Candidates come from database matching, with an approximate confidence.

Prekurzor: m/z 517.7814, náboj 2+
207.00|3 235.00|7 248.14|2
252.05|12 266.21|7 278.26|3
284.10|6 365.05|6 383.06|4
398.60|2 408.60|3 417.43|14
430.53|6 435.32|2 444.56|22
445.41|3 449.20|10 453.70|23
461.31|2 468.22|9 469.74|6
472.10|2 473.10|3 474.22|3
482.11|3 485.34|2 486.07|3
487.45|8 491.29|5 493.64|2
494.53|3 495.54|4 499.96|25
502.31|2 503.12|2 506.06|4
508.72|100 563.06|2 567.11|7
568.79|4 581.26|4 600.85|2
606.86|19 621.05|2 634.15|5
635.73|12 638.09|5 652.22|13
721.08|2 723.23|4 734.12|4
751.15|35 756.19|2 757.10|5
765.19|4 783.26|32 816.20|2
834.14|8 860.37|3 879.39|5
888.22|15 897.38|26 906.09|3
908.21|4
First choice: HNMAIAIHK
Confidence: secure
Elemental formula: C45H75N15O11S
Residues the ladder does not order: none
Ion assignments: 235.00 = b2-NH3 | 252.05 = b2 | 284.10 = y2 | 365.05 = b3-H2O | 383.06 = b3 | 444.56 = b8²⁺ | 449.20 = y8²⁺ | 468.22 = y4 | 508.72 = prec-H2O²⁺ | 567.11 = b5 | 581.26 = y5 | 621.05 = b6-NH3 | 638.09 = b6 | 652.22 = y6 | 734.12 = b7-NH3 | 751.15 = b7 | 783.26 = y7 | 888.22 = b8 | 897.38 = y8

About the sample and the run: Proteins were subjected to digestion with trypsin. Precursors were fragmented using CID; instrument: Orbitrap Fusion Lumos. Fragment tolerance: 0.5 m/z.